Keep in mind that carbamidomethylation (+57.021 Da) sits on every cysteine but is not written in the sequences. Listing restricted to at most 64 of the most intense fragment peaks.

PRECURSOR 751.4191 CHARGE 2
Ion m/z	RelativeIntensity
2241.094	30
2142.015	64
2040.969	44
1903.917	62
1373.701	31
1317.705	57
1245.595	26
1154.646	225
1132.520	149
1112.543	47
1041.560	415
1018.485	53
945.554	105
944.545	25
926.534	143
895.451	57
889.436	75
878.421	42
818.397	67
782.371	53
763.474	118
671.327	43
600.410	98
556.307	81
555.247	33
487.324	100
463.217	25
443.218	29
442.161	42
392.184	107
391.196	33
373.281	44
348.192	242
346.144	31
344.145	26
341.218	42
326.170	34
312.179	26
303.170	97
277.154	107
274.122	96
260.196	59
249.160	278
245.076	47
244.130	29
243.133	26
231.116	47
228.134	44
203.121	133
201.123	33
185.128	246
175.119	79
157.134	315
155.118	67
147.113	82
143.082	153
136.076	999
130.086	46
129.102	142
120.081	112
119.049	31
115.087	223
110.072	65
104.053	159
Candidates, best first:
1. ALYLDYYLNLLK | 99%
Mods: none | Error: +0.6 ppm | Cleavages seen: 10 of 11 | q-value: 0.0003 | Protein match: FZ domain-containing protein (NEMVEDRAFT_v1g243916, A7SA89) | Protein's organism: Nematostella vectensis | Measured neutral mass: 1500.824 Da
Fragment matches: 129.102 is y1-H2O, 130.086 is y1-NH3, 136.076 is immonium Y, 147.113 is y1, 157.134 is a2, 185.128 is b2, 228.134 is internal LN, 249.160 is internal LY-CO, 260.196 is y2, 277.154 is internal LY, 341.218 is internal LNL, 348.192 is b3, 373.281 is y3, 391.196 is internal YLN, 392.184 is internal YLD, 442.161 is internal DYY, 487.324 is y4, 555.247 is internal YLDY, 600.410 is y5, 763.474 is y6, 926.534 is y7, 1041.560 is y8, 1154.646 is y9, 1317.705 is y10

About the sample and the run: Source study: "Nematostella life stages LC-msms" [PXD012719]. Taxon: Nematostella vectensis. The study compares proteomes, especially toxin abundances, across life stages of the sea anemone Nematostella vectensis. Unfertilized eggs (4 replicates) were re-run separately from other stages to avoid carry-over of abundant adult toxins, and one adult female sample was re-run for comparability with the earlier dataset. Proteins were subjected to digestion with trypsin. Instrument for these spectra: Q Exactive. These are deconvoluted peaks, so an ion of higher charge, the precursor included, can appear at its 1+ m/z.